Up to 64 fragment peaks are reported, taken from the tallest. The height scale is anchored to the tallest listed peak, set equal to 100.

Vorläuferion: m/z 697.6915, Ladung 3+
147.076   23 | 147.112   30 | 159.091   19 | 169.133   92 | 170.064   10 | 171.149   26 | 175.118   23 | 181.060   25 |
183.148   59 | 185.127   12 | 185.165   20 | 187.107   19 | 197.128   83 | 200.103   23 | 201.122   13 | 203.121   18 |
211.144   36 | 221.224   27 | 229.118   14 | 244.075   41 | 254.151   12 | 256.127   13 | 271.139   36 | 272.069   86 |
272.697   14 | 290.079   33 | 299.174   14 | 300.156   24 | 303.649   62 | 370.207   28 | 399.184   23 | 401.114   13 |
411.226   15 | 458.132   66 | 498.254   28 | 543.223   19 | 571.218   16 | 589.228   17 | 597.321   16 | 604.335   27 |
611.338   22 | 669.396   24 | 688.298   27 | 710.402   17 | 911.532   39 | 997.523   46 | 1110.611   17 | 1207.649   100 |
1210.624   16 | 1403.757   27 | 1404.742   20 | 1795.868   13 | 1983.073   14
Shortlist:
- EC(+57.02)EGIVPVPLAEK(+58.01)LYSTK, 70%
Ions assigned: 1207.649 [y10]; 272.069 [b2-H2O]; 458.132 [b4-H2O]; 997.523 [y8]; 290.079 [b2]; 147.112 [y1]; 498.254 [y4]; 688.298 [b6]; 1403.757 [y12]; 604.335 [y10²⁺]; 300.156 [internal EGI]; 611.338 [y5]; 710.402 [internal PLAEK(+58.01)L]; 1110.611 [y9]; 589.228 [b5]; 597.321 [internal PLAEK(+58.01)]; 571.218 [b5-H2O]; 411.226 [internal PLAE]; 401.114 [b3-H2O]

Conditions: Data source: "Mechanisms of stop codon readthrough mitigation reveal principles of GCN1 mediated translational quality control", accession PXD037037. Species listed for the study: Caenorhabditis elegans and Homo sapiens. Enzymatic digestion was performed using trypsin. The fragmentation method was HCD, and the measurements were made on Q Exactive HF.